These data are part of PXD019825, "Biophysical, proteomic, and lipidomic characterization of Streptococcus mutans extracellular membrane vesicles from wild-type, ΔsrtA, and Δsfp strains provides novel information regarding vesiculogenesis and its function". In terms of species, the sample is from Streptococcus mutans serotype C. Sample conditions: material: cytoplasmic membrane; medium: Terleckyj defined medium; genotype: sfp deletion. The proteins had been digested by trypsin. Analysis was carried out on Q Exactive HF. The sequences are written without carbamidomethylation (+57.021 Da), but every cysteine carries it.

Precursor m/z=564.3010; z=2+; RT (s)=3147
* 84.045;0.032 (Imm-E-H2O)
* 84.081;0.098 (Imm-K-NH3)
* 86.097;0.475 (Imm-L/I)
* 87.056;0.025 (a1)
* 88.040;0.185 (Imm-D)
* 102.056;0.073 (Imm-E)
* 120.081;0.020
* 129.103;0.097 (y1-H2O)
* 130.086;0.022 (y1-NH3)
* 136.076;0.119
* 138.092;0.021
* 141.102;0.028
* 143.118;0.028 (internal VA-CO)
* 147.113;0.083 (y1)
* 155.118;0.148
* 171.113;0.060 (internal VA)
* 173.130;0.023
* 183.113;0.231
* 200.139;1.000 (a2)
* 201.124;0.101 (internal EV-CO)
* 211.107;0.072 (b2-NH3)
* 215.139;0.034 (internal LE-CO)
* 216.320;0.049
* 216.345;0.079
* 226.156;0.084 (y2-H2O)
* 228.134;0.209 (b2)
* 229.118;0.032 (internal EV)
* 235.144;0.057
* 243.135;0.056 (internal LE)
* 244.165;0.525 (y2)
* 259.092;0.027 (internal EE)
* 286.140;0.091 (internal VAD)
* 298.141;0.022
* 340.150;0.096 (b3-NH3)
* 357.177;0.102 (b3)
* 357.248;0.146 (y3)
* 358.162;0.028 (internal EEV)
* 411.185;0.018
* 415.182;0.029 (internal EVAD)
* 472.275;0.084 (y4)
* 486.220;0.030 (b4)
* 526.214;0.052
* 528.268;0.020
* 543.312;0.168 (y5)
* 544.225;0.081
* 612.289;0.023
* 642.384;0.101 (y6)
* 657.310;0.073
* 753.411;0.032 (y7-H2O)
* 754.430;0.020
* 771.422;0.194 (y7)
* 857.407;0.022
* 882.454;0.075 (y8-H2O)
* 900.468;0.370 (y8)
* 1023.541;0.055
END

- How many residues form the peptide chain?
  Residue count: 10.

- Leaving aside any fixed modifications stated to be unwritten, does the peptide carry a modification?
  The answer is no.

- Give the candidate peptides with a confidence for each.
  NLEEVADLPK, probability 99%

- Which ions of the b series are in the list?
  b2, b3 and b4.